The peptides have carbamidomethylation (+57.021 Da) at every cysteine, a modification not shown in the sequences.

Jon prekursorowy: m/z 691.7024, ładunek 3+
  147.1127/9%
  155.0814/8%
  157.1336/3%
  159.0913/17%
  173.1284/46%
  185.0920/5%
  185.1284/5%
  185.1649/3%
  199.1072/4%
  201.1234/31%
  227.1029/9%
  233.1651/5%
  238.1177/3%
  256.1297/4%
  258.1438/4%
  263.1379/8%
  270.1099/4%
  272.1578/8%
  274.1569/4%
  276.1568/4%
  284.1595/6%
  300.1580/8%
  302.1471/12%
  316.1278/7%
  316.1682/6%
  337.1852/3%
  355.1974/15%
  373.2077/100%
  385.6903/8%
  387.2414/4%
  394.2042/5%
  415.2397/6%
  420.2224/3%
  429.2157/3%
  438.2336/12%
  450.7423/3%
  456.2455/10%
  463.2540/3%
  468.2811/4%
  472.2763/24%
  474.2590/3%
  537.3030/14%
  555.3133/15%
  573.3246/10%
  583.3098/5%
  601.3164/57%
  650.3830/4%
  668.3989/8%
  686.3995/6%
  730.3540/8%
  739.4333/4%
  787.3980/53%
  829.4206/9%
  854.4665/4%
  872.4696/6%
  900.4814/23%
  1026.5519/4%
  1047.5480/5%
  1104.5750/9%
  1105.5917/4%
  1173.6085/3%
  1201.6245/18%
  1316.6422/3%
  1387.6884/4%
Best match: SLATTVLADPGFLWEVPEK (almost certain)
PTMs: none
Chemical formula: C97H149N21O29
Precursor mass error: +1.1 ppm
Share of listed intensity explained: 84%
Bond coverage: 16 of 18
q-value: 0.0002
Protein's organism: Psylliodes chrysocephalus
Precursor neutral mass: 2072.085 Da
Stretches of unproven order: S1-L2, V16-P17
Assignments: 147.1127 [y1]; 155.0814 [internal PG]; 157.1336 [internal LA-CO]; 159.0913 [immonium W]; 173.1284 [a2]; 185.1284 [internal LA]; 199.1072 [internal PE-CO]; 201.1234 [b2]; 227.1029 [internal PE]; 258.1438 [y2-H2O]; 270.1099 [internal DPG]; 272.1578 [b3]; 276.1568 [y2]; 300.1580 [internal LAD]; 302.1471 [internal PGF]; 316.1278 [internal WE]; 355.1974 [b4-H2O]; 373.2077 [b4]; 385.6903 [y6-NH3^2]; 394.2042 [y6^2]; 429.2157 [internal LWE]; 450.7423 [y7^2]; 456.2455 [b5-H2O]; 472.2763 [y4]; 474.2590 [b5]; 555.3133 [b6-H2O]; 573.3246 [b6]; 583.3098 [y5-H2O]; 601.3164 [y5]; 668.3989 [b7-H2O]; 686.3995 [b7]; 730.3540 [internal PGFLWE]; 739.4333 [b8-H2O]; 787.3980 [y6]; 854.4665 [b9-H2O]; 872.4696 [b9]; 900.4814 [y7]; 1026.5519 [b11]; 1047.5480 [y8]; 1104.5750 [y9]; 1173.6085 [b12]; 1201.6245 [y10]; 1316.6422 [y11]; 1387.6884 [y12]

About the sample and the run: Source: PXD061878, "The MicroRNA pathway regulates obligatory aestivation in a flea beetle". Sample species: Psylliodes chrysocephalus. Experimental condition: material: whole body, adult females (pool of 4). The protease here was trypsin. Acquired on Q Exactive with HCD.